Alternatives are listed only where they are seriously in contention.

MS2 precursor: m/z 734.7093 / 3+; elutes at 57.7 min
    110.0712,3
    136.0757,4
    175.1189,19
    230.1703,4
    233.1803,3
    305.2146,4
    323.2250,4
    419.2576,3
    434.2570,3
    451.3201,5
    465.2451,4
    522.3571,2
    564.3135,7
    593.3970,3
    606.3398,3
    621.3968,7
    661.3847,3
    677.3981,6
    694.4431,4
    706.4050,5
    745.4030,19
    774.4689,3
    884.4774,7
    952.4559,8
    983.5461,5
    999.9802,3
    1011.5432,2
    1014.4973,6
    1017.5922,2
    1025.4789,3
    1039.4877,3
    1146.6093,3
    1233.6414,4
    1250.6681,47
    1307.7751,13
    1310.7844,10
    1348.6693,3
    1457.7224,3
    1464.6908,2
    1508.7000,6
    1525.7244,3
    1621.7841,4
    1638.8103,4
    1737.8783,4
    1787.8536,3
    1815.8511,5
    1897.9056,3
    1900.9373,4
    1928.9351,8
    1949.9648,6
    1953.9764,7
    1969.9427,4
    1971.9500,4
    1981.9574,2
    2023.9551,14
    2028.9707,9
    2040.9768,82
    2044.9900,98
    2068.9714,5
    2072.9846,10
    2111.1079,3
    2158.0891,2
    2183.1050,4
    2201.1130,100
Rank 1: [+304.2071]-C[+57.0215]VIC[+57.0215]DSYVRPC[+57.0215]TLVR
Probability: 0.99
PTMs: a TMTpro tag on the N-terminus, carbamidomethylation on C1, carbamidomethylation on C4 and carbamidomethylation on C11 | Molecular formula: C87[13C]7H157N25[15N]2O27S3 | Precursor error: -0.9 ppm | Bonds covered: 9 of 14 | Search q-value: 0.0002 | Source protein: PHD finger-like domain-containing protein 5A (Phf5a, P83871) | Neutral mass: 2201.106 Da
Ions assigned:
    110.0712,3 <?>
    136.0757,4 <Y immonium>
    175.1189,19 <y1+>
    230.1703,4 <?>
    233.1803,3 <?>
    305.2146,4 <cleaved tag>
    323.2250,4 <?>
    419.2576,3 <?>
    434.2570,3 <?>
    451.3201,5 <?>
    465.2451,4 <b1+>
    522.3571,2 <?>
    564.3135,7 <b2+>
    593.3970,3 <?>
    606.3398,3 <?>
    621.3968,7 <?>
    661.3847,3 <?>
    677.3981,6 <b3+>
    694.4431,4 <?>
    706.4050,5 <?>
    745.4030,19 <y6+>
    774.4689,3 <?>
    884.4774,7 <y7-NH3+>
    952.4559,8 <b5+>
    983.5461,5 <y8-NH3+>
    999.9802,3 <?>
    1011.5432,2 <?>
    1014.4973,6 <b14++>
    1017.5922,2 <?>
    1025.4789,3 <?>
    1039.4877,3 <b6+>
    1146.6093,3 <y9-NH3+>
    1233.6414,4 <y10-NH3+>
    1250.6681,47 <y10+>
    1307.7751,13 <?>
    1310.7844,10 <?>
    1348.6693,3 <y11-NH3+>
    1457.7224,3 <b9+>
    1464.6908,2 <?>
    1508.7000,6 <y12-NH3+>
    1525.7244,3 <y12+>
    1621.7841,4 <y13-NH3+>
    1638.8103,4 <y13+>
    1737.8783,4 <y14+>
    1787.8536,3 <a12+>
    1815.8511,5 <b12+>
    1897.9056,3 <?>
    1900.9373,4 <a13+>
    1928.9351,8 <b13+>
    1949.9648,6 <?>
    1953.9764,7 <?>
    1969.9427,4 <?>
    1971.9500,4 <?>
    1981.9574,2 <?>
    2023.9551,14 <?>
    2028.9707,9 <?>
    2040.9768,82 <?>
    2044.9900,98 <?>
    2068.9714,5 <?>
    2072.9846,10 <?>
    2111.1079,3 <?>
    2158.0891,2 <?>
    2183.1050,4 <?>
    2201.1130,100 <?>
Further peaks fit a co-eluting peptide: [+304.2071]-ELNITAAK[+304.2071], charge 2, m/z 734.46; its peaks: y1+ at 451.3201 | y2+ at 522.3571 | y3+ at 593.3970 | b3+ at 661.3847 | y4+ at 694.4431 | b4+ at 774.4689 | b7+ at 1017.5922

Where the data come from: Organism(s): Rattus norvegicus. Conditions of this sample: material: hippocampus; time: aged (70 weeks old at start); tmt mix: ethanol gavage and water gavage rats; fraction: 6. Protein digestion was performed with trypsin. Source instrument: Q Exactive HF.